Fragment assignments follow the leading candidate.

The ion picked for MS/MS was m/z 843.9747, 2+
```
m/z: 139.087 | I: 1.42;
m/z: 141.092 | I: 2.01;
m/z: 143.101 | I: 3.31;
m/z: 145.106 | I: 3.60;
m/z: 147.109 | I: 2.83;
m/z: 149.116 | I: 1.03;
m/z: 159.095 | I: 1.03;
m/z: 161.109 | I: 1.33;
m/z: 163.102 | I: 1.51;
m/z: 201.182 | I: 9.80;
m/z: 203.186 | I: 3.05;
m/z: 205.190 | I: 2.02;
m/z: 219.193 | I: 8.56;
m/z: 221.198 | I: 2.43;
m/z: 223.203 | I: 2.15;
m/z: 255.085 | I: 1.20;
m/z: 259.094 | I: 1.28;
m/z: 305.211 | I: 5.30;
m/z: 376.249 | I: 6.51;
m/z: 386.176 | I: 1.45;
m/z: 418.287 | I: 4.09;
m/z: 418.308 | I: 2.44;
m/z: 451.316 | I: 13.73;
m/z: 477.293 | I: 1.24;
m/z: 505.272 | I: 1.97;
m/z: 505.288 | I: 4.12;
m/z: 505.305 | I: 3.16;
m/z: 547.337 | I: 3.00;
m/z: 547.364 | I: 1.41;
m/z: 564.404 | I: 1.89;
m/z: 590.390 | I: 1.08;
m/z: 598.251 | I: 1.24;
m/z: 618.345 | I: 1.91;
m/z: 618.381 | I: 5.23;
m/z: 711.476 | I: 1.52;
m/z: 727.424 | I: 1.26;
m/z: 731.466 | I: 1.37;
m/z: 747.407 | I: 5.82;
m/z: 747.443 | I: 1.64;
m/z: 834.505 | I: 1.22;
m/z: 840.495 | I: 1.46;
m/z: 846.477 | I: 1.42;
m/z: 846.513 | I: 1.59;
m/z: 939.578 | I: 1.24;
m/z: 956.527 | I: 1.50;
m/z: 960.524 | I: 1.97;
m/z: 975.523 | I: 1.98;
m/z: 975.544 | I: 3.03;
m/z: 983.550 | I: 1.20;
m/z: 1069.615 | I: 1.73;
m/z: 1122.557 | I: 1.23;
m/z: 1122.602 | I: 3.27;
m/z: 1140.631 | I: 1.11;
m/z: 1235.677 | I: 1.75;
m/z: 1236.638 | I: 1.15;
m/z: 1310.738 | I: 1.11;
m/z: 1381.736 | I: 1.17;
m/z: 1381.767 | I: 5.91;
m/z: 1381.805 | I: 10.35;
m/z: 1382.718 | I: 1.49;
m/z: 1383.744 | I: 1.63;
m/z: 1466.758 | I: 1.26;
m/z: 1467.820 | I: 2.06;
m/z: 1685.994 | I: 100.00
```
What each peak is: 451.32 [y1], 727.42 [y3], 1140.63 [y7], 547.34 [b2], 618.38 [b3], 731.47 [b4], 960.52 [b6], 1236.64 [b8], 1122.60 [y7-H2O], 590.39 [a3], 305.21 [whole tag]
Assignment: (itraq8)-LEAINDEFK(itraq8)
Certainty: 0.90
Mods: an iTRAQ 8-plex tag on the N-terminus and an iTRAQ 8-plex tag on K9
Molecular formula: C62[13C]14H123N17[15N]2O23
Calculated mass: 1685.9450 Da
Error: -6.0 ppm
Explained intensity: 14%
Cleavages seen: 5 of 8
Observed mass: 1685.935 Da
Probable second peptide in the scan: (itraq8)-AELEVEFIK(itraq8) (2+, m/z 843.50): 505.29 [b2], 564.40 [y2], 939.58 [y5], 975.52 [b6], 1235.68 [b8], 1310.74 [y8]

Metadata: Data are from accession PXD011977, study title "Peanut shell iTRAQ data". Species of origin: Arachis hypogaea. Recorded for this sample: run type: fraction series; material: shell; extract: high-pH reversed-phase peptide fraction; itraq channels: mixed treatment conditions. The proteins were cleaved with trypsin. For these measurements the instrument was TripleTOF 5600.